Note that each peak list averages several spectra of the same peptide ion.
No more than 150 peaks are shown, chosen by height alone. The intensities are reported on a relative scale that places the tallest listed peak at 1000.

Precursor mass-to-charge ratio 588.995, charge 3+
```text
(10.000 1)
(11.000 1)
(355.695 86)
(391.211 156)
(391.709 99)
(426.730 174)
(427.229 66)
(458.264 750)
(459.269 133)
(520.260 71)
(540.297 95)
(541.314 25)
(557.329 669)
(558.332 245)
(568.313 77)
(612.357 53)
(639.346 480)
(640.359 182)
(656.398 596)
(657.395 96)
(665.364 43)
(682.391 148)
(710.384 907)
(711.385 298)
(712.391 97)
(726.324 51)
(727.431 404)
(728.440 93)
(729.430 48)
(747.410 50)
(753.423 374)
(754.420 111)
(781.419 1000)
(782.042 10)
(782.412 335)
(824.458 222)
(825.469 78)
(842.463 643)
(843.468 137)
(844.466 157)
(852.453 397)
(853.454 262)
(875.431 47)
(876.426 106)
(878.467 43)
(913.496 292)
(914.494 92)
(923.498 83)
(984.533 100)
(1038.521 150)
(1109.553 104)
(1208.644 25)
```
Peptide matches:
1. GVRPSAAAAAADAVVPVSR 99%
PTMs: none
Calculated mass: 1763.9642 Da
Explained intensity: 92%
Backbone bonds with an ion: 10 of 18
Residues whose order the peaks leave open: G1-A6, P16-R19
Peak annotations:
- 781.42: b9
- 710.38: b8
- 458.26: y4
- 557.33: y5
- 842.46: y8
- 656.40: y6
- 639.35: b7
- 727.43: y7
- 852.45: b10
- 753.42: a9
- 782.41: b9 isotope
- 711.39: b8 isotope
- 913.50: y9
- 853.45: b10 isotope
- 558.33: y5 isotope
- 824.46: y8-H2O
- 640.36: b7 isotope
- 426.73: b10++
- 391.21: b9++
- 1038.52: b12
- 682.39: a8
- 843.47: y8 isotope
- 459.27: y4 isotope
- 754.42: a9 isotope
- 1109.55: b13
- 984.53: y10
- 391.71: b9++ isotope
- 712.39: b8 2nd isotope
- 657.40: y6 isotope
- 728.44: y7 isotope
- 914.49: y9 isotope
- 355.70: b8++
- 923.50: b11
- 825.47: y8-H2O isotope
- 568.31: b6
- 427.23: b10++ isotope

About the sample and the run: Taxon: Zea mays. Ion dissociation was performed by CID.